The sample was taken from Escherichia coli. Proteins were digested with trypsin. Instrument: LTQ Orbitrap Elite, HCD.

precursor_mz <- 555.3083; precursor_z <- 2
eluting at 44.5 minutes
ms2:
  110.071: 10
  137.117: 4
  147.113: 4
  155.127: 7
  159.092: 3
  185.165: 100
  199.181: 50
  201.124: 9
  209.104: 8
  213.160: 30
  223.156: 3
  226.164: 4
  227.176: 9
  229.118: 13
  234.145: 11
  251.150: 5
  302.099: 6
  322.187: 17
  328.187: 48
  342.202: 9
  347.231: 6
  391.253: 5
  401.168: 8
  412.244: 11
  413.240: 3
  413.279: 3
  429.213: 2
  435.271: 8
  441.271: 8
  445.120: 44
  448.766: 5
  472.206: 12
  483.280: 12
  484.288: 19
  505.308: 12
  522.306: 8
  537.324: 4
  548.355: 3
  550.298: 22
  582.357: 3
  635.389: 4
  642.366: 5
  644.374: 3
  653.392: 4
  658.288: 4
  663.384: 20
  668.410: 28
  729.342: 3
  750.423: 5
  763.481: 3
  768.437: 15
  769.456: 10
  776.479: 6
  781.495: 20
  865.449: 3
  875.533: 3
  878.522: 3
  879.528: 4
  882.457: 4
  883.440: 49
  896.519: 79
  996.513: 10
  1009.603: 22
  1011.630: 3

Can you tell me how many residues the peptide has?
Number of residues: 10.

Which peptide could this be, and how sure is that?
1) LIDDAVAWAK[Label:13C(6)15N(2)] | 99%

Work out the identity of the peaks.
[(137.117, "y1-H2O"), (155.127, "y1"), (159.092, "immonium W"), (199.181, "a2"), (226.164, "y2"), (227.176, "b2"), (342.202, "b3"), (412.244, "y3"), (483.280, "y4"), (653.392, "y6"), (883.440, "y8")]